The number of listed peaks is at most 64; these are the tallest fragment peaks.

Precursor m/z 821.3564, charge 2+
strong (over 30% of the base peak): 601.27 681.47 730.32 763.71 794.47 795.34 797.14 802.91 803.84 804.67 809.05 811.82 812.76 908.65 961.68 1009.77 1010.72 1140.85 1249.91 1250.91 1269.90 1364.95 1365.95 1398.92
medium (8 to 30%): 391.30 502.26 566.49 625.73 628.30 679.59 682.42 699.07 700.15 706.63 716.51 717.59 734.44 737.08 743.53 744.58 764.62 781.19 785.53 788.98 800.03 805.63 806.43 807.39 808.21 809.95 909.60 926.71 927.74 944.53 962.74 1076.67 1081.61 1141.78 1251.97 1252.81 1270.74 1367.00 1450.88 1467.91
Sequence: NEEEMTNLDDYIR
Reliability: high
Other possibilities: -
Monoisotopic mass: 1640.6988 Da
Error: -0.3 ppm
Backbone bonds with an ion: 9 of 12
Precursor neutral mass: 1640.698 Da
Residues whose order the peaks leave open: N1-E2, D10-I12
Peaks accounted for: 502.26 b(4) | 566.49 y(4) | 681.47 y(5) | 682.42 y(5) isotope | 700.15 y(11)++ | 716.51 b(6)-H2O | 734.44 b(6) | 794.47 y(6) | 795.34 y(6) isotope | 812.76 precursor-H2O++ | 908.65 y(7) | 909.60 y(7) isotope | 944.53 b(8)-NH3 | 961.68 b(8) | 962.74 b(8) isotope | 1009.77 y(8) | 1010.72 y(8) isotope | 1076.67 b(9) | 1140.85 y(9) | 1141.78 y(9) isotope | 1269.90 y(10) | 1270.74 y(10) isotope | 1398.92 y(11) | 1450.88 b(12)-NH3 | 1467.91 b(12)

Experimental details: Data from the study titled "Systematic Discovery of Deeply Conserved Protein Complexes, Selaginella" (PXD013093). Sample species: Selaginella moellendorffii. Conditions of this sample: run type: fraction series; material: green tissue; extract: native protein extract, size exclusion chromatography; fraction: SEC fraction 12. The proteins underwent trypsin digestion. Measured on Orbitrap Fusion Lumos. Fragment m/z values are accurate only to about 0.5.